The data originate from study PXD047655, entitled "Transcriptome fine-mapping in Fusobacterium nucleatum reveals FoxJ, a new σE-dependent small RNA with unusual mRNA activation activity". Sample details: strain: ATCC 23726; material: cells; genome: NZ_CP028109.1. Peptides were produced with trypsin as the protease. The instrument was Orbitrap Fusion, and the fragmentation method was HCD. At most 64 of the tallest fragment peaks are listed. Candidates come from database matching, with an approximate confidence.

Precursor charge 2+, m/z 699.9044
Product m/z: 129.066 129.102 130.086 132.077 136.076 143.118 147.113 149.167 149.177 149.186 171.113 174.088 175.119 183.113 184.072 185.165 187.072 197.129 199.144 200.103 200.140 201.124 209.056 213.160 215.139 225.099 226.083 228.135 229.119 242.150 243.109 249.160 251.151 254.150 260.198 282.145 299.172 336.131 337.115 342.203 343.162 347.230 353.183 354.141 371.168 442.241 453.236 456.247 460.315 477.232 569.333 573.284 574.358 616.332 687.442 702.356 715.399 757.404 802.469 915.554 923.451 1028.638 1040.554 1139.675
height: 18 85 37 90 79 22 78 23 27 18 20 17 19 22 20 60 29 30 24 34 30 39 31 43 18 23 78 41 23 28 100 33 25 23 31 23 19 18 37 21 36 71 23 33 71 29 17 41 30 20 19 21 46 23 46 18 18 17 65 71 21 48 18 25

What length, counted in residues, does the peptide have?
A total of 12 residues.

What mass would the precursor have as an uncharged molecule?
Using (m/z − 1.00728) × 2, the mass is 1397.794 Da.

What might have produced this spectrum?
NQQLLDINISLK [99%]

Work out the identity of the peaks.
147.113 -> y1; 260.198 -> y2; 347.230 -> y3; 460.315 -> y4; 574.358 -> y5; 687.442 -> y6; 802.469 -> y7; 915.554 -> y8; 1028.638 -> y9; 243.109 -> b2; 371.168 -> b3; 129.102 -> y1-H2O; 130.086 -> y1-NH3; 1139.675 -> y10-NH3; 225.099 -> b2-H2O; 226.083 -> b2-NH3; 354.141 -> b3-NH3; 342.203 -> internal LLD; 343.162 -> internal DIN; 456.247 -> internal LDIN

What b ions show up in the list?
b2 and b3.

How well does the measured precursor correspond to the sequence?
Using the theoretical m/z of 699.9012, one obtains an error of +4.6 ppm.

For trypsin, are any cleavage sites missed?
None present.

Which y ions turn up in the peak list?
y1, y2, y3, y4, y5, y6, y7, y8 and y9.